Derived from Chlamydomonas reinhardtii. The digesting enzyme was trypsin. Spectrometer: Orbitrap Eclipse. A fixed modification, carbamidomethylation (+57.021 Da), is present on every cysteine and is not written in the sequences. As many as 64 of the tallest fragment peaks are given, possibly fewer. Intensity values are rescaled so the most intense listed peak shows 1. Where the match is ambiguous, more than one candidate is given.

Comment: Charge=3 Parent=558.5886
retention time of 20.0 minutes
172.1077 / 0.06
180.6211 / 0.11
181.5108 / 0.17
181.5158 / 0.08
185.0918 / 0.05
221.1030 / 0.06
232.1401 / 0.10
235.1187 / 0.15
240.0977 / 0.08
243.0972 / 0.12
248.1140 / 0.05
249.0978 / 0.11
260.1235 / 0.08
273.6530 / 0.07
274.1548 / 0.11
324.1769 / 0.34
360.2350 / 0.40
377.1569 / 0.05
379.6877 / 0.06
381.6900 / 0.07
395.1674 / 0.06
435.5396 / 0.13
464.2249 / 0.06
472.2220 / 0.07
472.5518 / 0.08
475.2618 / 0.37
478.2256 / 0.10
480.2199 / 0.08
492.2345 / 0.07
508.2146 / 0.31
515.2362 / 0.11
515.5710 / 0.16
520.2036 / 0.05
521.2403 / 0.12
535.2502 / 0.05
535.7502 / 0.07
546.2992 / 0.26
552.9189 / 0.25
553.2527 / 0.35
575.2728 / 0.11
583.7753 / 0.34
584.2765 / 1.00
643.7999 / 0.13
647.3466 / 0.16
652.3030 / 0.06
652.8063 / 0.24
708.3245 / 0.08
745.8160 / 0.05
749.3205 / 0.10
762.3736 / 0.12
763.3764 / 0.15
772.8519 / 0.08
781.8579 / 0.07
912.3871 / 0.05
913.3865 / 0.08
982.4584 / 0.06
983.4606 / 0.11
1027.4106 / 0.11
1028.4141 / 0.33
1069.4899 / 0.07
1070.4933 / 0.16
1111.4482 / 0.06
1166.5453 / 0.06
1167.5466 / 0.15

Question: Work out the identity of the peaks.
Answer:
232.1401  y_2
360.2350  y_3
180.6211  y_3++
475.2618  y_4
546.2992  y_5
273.6530  y_5++
647.3466  y_6
324.1769  y_6++
762.3736  y_7
381.6900  y_7++
982.4584  y_9
1069.4899  y_10
535.2502  y_10++
1166.5453  y_11
583.7753  y_11++
652.3030  y_12++
243.0972  b_2
508.2146  b_4
749.3205  b_7
912.3871  b_8
1027.4106  b_9
172.1077  y_3-NH3++
480.2199  a_4
185.0918  int(PS)
235.1187  int(HP)
377.1569  int(EQH-H2O)
395.1674  int(EQH)
520.2036  int(PSGYD)

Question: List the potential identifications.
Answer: [Acetyl]-AEQHPSGYDTADKGR [99%]